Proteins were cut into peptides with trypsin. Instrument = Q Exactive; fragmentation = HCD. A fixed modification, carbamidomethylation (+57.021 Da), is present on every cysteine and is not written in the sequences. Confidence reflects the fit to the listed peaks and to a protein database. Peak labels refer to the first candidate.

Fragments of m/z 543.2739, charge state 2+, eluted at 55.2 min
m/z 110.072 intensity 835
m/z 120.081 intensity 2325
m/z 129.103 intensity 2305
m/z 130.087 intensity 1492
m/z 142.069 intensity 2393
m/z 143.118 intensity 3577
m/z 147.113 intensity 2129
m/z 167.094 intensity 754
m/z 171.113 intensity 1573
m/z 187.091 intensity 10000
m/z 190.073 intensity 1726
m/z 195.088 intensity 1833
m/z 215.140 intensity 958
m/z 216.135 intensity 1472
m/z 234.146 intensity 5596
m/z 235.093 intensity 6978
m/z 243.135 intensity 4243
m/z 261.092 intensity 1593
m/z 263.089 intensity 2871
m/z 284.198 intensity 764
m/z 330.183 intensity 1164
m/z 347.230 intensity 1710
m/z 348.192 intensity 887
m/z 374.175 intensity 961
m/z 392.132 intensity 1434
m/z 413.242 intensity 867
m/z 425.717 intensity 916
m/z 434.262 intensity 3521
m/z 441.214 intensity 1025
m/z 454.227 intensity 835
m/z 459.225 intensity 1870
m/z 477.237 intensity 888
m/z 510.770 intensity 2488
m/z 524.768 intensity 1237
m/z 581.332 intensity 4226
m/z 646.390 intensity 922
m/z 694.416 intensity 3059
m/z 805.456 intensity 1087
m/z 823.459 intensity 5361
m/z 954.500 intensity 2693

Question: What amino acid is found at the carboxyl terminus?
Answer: Lysine, symbol K.

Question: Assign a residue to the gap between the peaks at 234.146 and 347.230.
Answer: They sit 113.084 apart, and that matches leucine or isoleucine (L/I) (residue mass 113.084).

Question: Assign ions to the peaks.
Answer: {"y1": 147.113, "y2": 234.146, "y3": 347.230, "y4": 434.262, "y5": 581.332, "y6": 694.416, "y7": 823.459, "y8": 954.500, "b2": 263.089, "b3": 392.132, "y1-H2O": 129.103, "y1-NH3": 130.087, "y2-H2O": 216.135, "a2": 235.093, "int. EL-CO": 215.140, "int. EL": 243.135, "int. ME": 261.092, "int. LFS-H2O": 330.183, "int. LFS": 348.192, "int. MEL": 374.175, "int. ELFS": 477.237, "imm F": 120.081}

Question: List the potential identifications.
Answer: MMELFSISK, 99%

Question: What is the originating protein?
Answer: Phosphoenolpyruvate carboxykinase, cytosolic [GTP] (PCK1, P35558), residues 574 to 582.